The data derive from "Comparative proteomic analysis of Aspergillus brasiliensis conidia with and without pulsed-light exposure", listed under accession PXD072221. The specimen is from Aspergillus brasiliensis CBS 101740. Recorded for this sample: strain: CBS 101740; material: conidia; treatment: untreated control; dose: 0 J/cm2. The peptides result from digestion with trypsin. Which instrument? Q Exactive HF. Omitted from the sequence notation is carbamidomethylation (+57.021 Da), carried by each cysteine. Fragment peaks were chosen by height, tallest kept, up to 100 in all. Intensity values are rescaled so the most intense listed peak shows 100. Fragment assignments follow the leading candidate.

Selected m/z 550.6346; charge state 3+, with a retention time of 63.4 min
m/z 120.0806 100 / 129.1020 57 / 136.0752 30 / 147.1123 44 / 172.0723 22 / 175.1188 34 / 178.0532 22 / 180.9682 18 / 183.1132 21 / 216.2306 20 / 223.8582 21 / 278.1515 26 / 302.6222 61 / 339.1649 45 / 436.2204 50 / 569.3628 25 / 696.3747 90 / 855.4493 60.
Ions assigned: 147.1123 y1 | 278.1515 y2 | 436.2204 y4 | 696.3747 y6 | 569.3628 b5 | 855.4493 b8 | 129.1020 y1-H2O | 172.0723 GN internal | 120.0806 immonium F
Proposed sequence: KLDVIGNDVFISAMK - 0.90
Mods: none
Molecular formula: C74H124N18O22S
Precursor mass error: -2.3 ppm
Matched intensity: 63%
Cleavages seen: 6 of 14
Protein: Fructose-1,6-bisphosphatase (ASPBRDRAFT_126596, A0A1L9UH61)
Protein positions: 84-98
Protein's organism: Aspergillus brasiliensis
Order taken from the database: K1-I5, G6-D8, F10-I11, S12-A13